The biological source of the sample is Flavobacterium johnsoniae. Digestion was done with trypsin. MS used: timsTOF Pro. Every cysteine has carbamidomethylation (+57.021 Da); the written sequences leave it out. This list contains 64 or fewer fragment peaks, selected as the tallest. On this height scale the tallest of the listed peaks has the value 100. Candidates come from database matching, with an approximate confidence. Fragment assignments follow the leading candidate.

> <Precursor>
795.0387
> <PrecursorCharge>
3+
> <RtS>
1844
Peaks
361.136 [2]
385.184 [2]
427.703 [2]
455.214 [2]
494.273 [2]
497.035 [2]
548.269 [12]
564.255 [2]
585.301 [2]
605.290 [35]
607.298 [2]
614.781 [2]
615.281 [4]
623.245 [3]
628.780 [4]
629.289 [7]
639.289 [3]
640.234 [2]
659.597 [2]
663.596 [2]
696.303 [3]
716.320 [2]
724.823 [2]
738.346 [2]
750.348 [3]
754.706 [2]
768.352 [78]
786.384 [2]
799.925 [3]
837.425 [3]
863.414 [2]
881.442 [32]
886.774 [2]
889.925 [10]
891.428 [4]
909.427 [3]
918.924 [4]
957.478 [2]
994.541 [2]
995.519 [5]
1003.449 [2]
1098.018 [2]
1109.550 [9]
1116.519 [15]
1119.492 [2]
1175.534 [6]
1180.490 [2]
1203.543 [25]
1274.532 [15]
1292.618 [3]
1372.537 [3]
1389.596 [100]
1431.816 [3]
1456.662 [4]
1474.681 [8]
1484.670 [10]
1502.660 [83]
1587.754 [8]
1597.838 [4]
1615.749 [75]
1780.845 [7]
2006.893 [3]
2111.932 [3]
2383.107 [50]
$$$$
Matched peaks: 548.269 -> y5; 605.290 -> y6; 768.352 -> y7; 881.442 -> y8; 1109.550 -> y10; 494.273 -> b4; 427.703 -> b8^2; 1203.543 -> b11; 1389.596 -> b13; 1502.660 -> b14; 1615.749 -> b15; 889.925 -> b16^2; 863.414 -> y8-H2O; 1119.492 -> y21-NH3^2; 750.348 -> b7-NH3; 628.780 -> b12-H2O^2; 1484.670 -> b14-H2O; 909.427 -> b17-H2O^2; 1175.534 -> a11; 1474.681 -> a14; 2383.107 -> p; 361.136 -> int(SEGS)
Sequence: KLDHSEGSFDSADLIYGGDTQK
Posterior probability: 0.90
PTMs: none
Chemical formula: C102H155N27O39
Theoretical neutral mass: 2382.0975 Da
Share of listed intensity explained: 79%
Cleavages seen: 9 of 21
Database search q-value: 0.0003
Species: Flavobacterium johnsoniae
Residues the ladder does not order: K1-H4, S5-S8, F9-S11, G18-K22